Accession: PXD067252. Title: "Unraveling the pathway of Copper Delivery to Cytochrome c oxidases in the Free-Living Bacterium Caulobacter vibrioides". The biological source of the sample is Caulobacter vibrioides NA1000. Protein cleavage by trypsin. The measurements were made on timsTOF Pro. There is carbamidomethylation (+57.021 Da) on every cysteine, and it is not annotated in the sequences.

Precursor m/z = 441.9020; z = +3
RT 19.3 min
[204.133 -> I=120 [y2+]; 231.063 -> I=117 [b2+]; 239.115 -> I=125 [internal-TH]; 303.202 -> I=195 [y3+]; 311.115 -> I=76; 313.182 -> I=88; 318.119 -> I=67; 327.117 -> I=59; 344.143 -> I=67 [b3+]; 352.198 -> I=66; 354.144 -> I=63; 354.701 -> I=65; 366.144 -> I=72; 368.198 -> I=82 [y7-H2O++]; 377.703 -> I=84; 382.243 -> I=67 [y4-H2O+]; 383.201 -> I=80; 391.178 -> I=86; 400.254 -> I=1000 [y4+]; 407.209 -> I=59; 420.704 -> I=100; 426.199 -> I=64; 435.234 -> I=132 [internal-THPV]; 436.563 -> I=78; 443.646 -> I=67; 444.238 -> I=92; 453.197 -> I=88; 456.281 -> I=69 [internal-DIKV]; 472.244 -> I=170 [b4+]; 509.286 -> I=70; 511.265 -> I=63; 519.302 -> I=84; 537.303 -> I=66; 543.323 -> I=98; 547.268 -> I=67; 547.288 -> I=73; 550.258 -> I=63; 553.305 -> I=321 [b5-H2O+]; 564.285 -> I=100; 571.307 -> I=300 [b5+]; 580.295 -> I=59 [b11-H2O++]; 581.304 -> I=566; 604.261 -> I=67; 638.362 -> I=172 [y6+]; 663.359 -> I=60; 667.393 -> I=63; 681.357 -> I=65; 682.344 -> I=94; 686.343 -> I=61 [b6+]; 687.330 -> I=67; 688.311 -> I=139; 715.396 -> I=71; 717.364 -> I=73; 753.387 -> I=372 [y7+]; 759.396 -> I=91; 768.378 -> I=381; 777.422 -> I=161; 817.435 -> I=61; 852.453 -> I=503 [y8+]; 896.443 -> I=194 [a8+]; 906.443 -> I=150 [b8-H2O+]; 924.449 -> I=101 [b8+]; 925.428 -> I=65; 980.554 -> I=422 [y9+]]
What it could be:
  DDIKVDTHPVGK, probability 99%
Modifications: none | Molecular formula: C57H94N16O20 | Theoretical neutral mass: 1322.6830 Da | Matched intensity: 54% | Backbone bonds with an ion: 8 of 11 | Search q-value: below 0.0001 | From protein: Hpt domain-containing protein (CCNA_01278, A0A0H3C6Y4) | Residues: 133-144 | Neutral mass: 1322.684 Da